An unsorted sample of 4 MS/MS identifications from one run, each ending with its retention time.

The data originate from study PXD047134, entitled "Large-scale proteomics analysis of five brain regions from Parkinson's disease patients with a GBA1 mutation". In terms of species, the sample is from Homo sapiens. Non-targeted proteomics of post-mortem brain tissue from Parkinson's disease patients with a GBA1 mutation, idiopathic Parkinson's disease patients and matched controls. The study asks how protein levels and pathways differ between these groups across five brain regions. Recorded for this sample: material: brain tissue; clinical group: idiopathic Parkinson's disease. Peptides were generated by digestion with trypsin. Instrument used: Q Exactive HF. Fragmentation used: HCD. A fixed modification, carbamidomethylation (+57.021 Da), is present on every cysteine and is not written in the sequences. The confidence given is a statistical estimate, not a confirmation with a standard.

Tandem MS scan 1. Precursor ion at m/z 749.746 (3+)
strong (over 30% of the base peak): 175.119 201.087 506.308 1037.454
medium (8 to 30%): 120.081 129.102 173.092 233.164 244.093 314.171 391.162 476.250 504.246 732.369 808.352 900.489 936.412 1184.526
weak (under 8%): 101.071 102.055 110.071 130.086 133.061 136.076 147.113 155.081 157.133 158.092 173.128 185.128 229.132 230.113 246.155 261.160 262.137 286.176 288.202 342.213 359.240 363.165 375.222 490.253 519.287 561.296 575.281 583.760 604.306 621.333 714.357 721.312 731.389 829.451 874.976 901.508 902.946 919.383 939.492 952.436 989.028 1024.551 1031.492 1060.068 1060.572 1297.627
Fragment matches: 175.119 = y(1), 900.489 = y(8), 342.213 = b(7)^2, 110.071 = Imm-H, 1024.551 = y(19)^2, 829.451 = y(7), 939.492 = y(17)^2, 1060.572 = y(20)^2 iso1, 288.202 = y(2), 102.055 = Imm-E, 101.071 = Imm-Q, 158.092 = y(1)-NH3, 874.976 = y(16)^2, 989.028 = y(18)^2, 1060.068 = y(20)^2
Hits:
- KAAVEALQSQALHATSQQPLR (0.99)
Probable co-eluting peptide: AELFTQSCADLDK (2+), giving 147.113 = y(1), 201.087 = b(2), 262.137 = y(2), 314.171 = b(3), 375.222 = y(3), 490.253 = y(4), 808.352 = y(7), 936.412 = y(8), 1037.454 = y(9), 1184.526 = y(10)
Retention time: 92.4 min

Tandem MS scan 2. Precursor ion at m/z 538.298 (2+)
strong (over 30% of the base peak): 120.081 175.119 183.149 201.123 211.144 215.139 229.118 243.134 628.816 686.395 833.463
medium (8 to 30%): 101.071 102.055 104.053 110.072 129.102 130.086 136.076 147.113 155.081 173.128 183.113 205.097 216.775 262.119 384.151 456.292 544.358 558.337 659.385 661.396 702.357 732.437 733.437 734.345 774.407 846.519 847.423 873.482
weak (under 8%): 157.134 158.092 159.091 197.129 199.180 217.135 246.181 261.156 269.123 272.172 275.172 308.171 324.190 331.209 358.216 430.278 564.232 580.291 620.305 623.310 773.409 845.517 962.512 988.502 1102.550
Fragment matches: 120.081 = Imm-F, 833.463 = y(9), 215.139 = a(2), 175.119 = y(1), 243.134 = b(2), 686.395 = y(8), 558.337 = y(6), 102.055 = Imm-E, 430.278 = y(4), 962.512 = y(10), 331.209 = y(3), 158.092 = y(1)-NH3
Hits:
- LEFGAGAVGVR (0.99)
Retention time: 96.9 min

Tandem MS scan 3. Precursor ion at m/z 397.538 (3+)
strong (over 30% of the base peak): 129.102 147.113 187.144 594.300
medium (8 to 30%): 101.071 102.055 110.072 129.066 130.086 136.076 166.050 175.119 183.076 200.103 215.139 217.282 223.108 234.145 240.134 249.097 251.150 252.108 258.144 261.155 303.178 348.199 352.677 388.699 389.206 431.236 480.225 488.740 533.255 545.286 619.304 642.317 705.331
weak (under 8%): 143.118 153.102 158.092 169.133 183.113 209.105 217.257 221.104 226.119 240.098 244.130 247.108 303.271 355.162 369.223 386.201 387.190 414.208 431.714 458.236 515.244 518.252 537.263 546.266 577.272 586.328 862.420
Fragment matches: 187.144 = a(2), 129.102 = y(1)-H2O, 147.113 = y(1), 488.740 = y(8)^2, 101.071 = Imm-Q, 130.086 = y(1)-NH3, 619.304 = y(5), 102.055 = Imm-E, 258.144 = y(2)-NH3, 545.286 = y(9)^2, 480.225 = y(8)-NH3^2, 215.139 = b(2), 431.714 = y(7)^2, 518.252 = y(4), 862.420 = y(7)
Hits:
- TLNDKTENQK (0.99)
Retention time: 14.4 min

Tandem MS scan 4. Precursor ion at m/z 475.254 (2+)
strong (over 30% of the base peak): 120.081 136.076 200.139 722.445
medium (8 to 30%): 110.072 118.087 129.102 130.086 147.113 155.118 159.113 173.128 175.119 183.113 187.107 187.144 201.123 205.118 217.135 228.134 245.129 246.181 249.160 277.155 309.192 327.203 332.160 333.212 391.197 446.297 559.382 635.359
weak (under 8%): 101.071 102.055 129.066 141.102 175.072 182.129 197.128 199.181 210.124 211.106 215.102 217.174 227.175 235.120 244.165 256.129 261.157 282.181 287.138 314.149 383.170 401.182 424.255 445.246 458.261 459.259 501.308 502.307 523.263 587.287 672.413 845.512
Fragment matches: 200.139 = a(2), 120.081 = Imm-F, 228.134 = b(2), 205.118 = y(2), 118.087 = y(1), 332.160 = internal-PFS, 327.203 = b(3), 309.192 = b(3)-H2O, 187.107 = y(2)-H2O, 101.071 = a(1), 210.124 = b(2)-H2O, 424.255 = b(4), 314.149 = internal-PFS-H2O, 211.106 = b(2)-NH3
Hits:
- QVVPFSSSV (0.99)
Retention time: 110.3 min